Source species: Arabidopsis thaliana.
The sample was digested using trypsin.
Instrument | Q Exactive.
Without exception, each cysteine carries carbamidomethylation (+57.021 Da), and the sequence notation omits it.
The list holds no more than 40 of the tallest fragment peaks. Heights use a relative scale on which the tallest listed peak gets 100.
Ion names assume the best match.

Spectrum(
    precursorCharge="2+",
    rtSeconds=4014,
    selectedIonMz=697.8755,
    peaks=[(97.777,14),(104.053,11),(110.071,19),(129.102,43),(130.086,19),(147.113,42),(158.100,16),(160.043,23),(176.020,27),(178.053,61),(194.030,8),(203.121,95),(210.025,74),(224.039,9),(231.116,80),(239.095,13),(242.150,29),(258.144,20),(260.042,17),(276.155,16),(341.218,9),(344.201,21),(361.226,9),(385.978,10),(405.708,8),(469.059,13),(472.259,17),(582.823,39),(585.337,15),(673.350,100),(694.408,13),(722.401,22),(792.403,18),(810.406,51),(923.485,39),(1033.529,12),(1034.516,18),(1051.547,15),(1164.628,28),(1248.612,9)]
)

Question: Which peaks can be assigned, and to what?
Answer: imm M 104.05, imm H 110.07, y1-H2O 129.10, y1-NH3 130.09, y1 147.11, a2 203.12, b2 231.12, internal LQ 242.15, y2-H2O 258.14, y2 276.16, internal VLQ 341.22, b3 344.20, y7²⁺ 405.71, b4 472.26, y10²⁺ 582.82, b5 585.34, y6 673.35, a6 694.41, b6 722.40, y7-H2O 792.40, y7 810.41, y8 923.49, y9-H2O 1033.53, y9-NH3 1034.52, y9 1051.55, y10 1164.63

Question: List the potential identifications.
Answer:
* MVLQLHPNSVEK (99%)

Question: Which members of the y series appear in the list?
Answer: y1, y2, y6, y7, y8, y9 and y10.